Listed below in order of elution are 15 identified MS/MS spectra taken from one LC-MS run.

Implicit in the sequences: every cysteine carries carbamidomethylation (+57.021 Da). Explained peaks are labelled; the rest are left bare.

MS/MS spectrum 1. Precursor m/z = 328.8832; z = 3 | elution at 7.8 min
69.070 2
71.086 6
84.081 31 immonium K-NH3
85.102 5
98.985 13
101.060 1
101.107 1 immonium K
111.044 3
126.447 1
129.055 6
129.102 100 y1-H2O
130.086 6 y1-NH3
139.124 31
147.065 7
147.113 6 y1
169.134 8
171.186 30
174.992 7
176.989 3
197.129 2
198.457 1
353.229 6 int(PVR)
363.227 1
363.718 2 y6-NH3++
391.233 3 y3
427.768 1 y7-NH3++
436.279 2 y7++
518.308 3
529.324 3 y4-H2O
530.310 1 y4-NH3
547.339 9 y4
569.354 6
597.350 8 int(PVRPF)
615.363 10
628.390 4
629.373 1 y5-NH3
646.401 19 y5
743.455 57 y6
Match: IKPVRPFK (99%)
Modifications: none | Chemical formula: C48H81N13O9 | Calculated mass: 983.6280 Da | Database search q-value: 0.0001 | Taxon: Sordaria macrospora

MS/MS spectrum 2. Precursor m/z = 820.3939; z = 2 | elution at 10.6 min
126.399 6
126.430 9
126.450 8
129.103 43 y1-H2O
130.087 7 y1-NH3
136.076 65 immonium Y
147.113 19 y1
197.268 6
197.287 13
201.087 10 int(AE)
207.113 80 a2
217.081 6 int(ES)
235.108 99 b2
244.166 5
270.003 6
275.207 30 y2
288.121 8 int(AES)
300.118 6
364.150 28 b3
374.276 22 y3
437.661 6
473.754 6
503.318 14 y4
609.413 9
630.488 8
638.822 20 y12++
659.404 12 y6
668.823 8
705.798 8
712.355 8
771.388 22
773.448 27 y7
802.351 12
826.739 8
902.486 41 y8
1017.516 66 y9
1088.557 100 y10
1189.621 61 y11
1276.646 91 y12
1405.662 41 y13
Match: YAESTADENGVEVKK (99%)
Modifications: none | Chemical formula: C69H110N18O28 | Calculated mass: 1638.7737 Da | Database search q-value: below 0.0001 | Taxon: Sordaria macrospora

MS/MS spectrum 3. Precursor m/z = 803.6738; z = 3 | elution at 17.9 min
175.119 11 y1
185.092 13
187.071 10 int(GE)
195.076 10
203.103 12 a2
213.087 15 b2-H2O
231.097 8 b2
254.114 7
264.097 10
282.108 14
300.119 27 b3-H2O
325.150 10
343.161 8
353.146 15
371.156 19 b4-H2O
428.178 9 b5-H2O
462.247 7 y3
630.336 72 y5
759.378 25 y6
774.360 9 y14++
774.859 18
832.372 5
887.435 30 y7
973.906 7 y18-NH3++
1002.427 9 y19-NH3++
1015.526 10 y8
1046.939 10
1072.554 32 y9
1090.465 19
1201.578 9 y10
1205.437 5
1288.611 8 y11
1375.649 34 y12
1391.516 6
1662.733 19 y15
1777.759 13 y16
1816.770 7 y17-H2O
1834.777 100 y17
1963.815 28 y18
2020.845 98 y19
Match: ETSAGEGDDGDSSEGKQEPATWR (99%)
Modifications: none | Chemical formula: C96H145N29O44 | Calculated mass: 2408.0000 Da | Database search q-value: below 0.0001 | Taxon: Sordaria macrospora

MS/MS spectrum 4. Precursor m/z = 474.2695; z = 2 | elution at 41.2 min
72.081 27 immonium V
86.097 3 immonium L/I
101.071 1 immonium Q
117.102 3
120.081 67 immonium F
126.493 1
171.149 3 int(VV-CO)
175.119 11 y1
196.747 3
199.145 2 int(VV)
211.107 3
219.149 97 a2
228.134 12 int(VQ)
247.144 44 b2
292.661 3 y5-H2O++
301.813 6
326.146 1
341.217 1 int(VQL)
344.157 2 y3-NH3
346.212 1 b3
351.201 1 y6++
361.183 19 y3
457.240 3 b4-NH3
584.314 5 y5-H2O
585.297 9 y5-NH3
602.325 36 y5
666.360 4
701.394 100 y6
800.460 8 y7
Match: FVVQLGER (99%)
Modifications: none | Chemical formula: C43H70N12O12 | Calculated mass: 946.5236 Da | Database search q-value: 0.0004 | Taxon: Sordaria macrospora

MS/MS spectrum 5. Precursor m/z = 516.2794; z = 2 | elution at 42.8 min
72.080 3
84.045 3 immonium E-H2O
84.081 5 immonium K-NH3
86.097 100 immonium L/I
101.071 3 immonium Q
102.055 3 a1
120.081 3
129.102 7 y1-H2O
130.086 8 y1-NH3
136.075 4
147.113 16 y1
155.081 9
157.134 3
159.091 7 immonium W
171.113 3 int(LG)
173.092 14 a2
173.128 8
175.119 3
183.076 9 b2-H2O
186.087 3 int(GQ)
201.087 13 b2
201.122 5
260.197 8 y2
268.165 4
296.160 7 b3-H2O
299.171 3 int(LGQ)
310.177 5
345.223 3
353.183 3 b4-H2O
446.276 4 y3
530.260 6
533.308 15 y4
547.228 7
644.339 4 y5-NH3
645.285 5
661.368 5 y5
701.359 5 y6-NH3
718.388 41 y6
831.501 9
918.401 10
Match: EALGQSWLK (99%)
Modifications: none | Chemical formula: C47H74N12O14 | Calculated mass: 1030.5447 Da | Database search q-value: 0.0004 | Taxon: Sordaria macrospora

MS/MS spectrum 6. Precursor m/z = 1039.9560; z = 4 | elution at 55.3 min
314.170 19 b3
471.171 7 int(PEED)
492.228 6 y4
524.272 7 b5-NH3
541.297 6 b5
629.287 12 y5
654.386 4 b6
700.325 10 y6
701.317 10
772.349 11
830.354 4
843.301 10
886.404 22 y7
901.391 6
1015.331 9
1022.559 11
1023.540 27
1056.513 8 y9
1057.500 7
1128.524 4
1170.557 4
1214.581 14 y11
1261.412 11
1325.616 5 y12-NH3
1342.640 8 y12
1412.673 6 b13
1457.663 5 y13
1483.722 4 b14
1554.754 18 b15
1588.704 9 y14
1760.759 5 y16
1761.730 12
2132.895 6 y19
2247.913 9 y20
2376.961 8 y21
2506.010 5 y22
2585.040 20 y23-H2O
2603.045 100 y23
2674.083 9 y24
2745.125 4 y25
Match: LEALNLEGKEGEEAAPEEDEQDGDMDQGTGIWAHDETK (99%)
Modifications: none | Chemical formula: C172H262N46O72S | Calculated mass: 4155.7975 Da | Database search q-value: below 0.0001 | Taxon: Sordaria macrospora

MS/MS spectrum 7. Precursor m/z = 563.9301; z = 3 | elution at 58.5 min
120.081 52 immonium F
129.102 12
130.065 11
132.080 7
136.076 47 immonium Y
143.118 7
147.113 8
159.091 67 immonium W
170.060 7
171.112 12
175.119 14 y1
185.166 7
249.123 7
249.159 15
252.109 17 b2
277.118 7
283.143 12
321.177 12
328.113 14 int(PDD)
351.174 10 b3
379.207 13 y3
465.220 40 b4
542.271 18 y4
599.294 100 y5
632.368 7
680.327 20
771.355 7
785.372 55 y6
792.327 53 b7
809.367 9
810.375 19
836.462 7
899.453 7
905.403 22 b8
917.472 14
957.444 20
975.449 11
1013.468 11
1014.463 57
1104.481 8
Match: HNVNPDDLWGYGFR (99%)
Modifications: none | Chemical formula: C77H104N22O22 | Calculated mass: 1688.7696 Da | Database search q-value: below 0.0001 | Taxon: Sordaria macrospora

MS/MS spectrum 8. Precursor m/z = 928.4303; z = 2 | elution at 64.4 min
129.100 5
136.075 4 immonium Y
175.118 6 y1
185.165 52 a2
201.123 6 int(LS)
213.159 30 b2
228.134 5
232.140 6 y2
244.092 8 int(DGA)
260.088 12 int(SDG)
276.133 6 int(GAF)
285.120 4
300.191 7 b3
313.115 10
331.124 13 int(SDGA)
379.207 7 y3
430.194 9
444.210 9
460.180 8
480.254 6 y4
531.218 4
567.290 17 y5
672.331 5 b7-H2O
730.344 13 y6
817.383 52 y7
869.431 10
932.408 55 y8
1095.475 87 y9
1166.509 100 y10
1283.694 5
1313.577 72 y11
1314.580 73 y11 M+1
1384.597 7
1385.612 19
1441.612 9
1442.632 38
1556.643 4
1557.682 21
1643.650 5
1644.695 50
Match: VLSDGAFAYDSYSTFGR (99%)
Modifications: none | Chemical formula: C84H118N20O28 | Calculated mass: 1854.8424 Da | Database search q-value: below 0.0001 | Taxon: Sordaria macrospora

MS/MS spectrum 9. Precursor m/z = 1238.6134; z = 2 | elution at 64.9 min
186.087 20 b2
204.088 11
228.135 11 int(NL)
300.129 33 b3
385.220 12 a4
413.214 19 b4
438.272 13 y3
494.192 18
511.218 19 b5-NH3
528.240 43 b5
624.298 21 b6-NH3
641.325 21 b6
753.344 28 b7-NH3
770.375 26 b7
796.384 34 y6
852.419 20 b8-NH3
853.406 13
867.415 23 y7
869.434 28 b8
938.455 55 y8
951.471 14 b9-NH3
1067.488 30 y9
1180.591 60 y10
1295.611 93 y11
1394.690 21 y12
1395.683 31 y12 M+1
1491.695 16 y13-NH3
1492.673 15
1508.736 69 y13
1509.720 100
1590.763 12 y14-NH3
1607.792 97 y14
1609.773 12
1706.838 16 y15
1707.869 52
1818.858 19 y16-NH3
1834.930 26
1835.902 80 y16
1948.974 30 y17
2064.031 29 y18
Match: ANNLDIEVVNVDLEAANEDYKK (99%)
Modifications: none | Chemical formula: C106H170N28O40 | Calculated mass: 2475.2129 Da | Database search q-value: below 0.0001 | Taxon: Sordaria macrospora

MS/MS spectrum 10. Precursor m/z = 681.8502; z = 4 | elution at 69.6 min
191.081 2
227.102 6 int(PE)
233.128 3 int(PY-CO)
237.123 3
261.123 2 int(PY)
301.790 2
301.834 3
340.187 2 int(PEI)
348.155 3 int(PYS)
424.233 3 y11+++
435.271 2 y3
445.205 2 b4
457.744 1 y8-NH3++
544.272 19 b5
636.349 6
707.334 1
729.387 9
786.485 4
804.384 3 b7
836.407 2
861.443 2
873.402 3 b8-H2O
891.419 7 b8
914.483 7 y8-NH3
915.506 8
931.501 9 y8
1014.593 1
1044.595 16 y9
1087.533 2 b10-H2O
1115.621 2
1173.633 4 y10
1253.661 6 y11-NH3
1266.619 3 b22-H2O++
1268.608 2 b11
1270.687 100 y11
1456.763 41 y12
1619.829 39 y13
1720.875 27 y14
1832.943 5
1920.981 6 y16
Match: SNKDVPYSLTYWPEIPGRGEFIR (99%)
Modifications: none | Chemical formula: C126H186N32O36 | Calculated mass: 2723.3708 Da | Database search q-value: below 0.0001 | Taxon: Sordaria macrospora

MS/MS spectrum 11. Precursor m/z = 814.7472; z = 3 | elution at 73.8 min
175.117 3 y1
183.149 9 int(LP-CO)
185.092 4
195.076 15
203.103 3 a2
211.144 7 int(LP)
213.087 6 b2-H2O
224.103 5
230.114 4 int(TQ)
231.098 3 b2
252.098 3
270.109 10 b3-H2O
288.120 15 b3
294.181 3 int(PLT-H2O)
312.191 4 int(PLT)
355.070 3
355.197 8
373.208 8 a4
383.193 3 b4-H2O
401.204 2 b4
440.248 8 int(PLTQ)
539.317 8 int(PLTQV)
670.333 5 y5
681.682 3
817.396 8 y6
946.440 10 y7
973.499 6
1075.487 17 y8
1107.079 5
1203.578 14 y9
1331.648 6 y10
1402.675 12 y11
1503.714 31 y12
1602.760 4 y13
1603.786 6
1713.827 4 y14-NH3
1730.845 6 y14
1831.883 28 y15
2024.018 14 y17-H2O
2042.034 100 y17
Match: ETGLPLTQVTAQKEEFSNFFR (99%)
Modifications: none | Chemical formula: C110H168N28O35 | Calculated mass: 2441.2227 Da | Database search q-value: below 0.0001 | Taxon: Sordaria macrospora

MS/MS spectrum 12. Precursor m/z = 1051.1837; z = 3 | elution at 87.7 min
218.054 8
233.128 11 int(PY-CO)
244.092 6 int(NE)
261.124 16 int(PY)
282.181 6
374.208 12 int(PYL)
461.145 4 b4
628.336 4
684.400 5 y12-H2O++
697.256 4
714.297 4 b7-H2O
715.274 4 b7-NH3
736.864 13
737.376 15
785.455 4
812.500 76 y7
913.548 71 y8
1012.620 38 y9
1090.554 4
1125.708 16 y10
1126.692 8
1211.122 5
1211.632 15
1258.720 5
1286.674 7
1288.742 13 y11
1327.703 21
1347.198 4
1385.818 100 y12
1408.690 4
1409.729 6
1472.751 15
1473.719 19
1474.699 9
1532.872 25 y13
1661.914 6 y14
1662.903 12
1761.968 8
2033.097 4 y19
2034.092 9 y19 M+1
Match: GCNEGTLGSGWGSGAVEFPYLVTPVEALRK (90%)
Modifications: only the fixed ones | Chemical formula: C140H215N37O44S | Calculated mass: 3150.5444 Da | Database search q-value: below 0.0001 | Taxon: Sordaria macrospora

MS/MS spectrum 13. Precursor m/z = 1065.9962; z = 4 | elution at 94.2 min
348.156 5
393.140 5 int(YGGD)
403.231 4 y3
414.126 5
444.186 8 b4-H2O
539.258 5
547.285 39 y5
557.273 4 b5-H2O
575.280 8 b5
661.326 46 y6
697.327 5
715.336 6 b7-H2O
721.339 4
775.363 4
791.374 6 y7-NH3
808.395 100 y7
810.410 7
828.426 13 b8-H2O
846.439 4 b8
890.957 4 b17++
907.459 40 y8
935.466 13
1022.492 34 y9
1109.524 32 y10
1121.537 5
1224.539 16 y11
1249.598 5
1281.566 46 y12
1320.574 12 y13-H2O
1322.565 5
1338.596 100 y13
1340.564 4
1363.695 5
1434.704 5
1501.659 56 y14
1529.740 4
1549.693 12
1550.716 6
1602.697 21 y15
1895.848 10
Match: WSSTIGTLPGGWSVHTIWQNADTYTYGGDSDVFNGSLDR (90%)
Modifications: none | Chemical formula: C190H270N50O63 | Calculated mass: 4259.9461 Da | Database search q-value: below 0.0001 | Taxon: Sordaria macrospora

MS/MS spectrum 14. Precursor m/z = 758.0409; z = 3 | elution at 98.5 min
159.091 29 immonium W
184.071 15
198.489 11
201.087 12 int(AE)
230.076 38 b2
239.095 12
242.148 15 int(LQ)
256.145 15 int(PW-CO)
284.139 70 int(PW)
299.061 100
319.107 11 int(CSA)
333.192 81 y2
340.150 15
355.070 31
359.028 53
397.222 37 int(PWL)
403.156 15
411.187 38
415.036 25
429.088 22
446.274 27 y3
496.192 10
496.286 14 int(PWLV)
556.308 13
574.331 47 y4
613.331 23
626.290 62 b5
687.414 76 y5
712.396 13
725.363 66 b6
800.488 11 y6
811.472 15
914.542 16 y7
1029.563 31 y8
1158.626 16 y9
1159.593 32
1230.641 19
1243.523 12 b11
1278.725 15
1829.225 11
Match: NDPWLVCSAAEDNLLQIWK (99%)
Modifications: only the fixed ones | Chemical formula: C102H154N26O31S | Calculated mass: 2271.0994 Da | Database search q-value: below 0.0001 | Taxon: Sordaria macrospora

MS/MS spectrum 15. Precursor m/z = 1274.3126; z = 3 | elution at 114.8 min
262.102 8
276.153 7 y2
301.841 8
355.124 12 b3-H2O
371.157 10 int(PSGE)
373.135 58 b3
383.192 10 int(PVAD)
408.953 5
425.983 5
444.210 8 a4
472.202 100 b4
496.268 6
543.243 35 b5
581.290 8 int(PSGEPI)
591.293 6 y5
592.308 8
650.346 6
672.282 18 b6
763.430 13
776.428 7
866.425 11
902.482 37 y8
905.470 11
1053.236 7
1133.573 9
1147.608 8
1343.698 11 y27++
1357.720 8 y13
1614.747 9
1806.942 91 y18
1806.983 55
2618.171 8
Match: [Acetyl]-SDQVAEPVAPVADLPSGEPIPPPSAAAALEPITSIDEK (90%)
Modifications: acetylation on the N-terminus | Chemical formula: C169H270N40O60 | Calculated mass: 3819.9306 Da | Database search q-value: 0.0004 | Taxon: Sordaria macrospora

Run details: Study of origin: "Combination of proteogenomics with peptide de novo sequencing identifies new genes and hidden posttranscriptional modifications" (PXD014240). Sample: Sordaria macrospora. Conditions of this sample: strain: R19027 (wild type); genotype: wild type; genome: PRJNA391581; material: mycelium; time: 7 days; medium: BMM liquid medium; method: trypsin digestion, pH 8. Proteins were proteolysed with trypsin.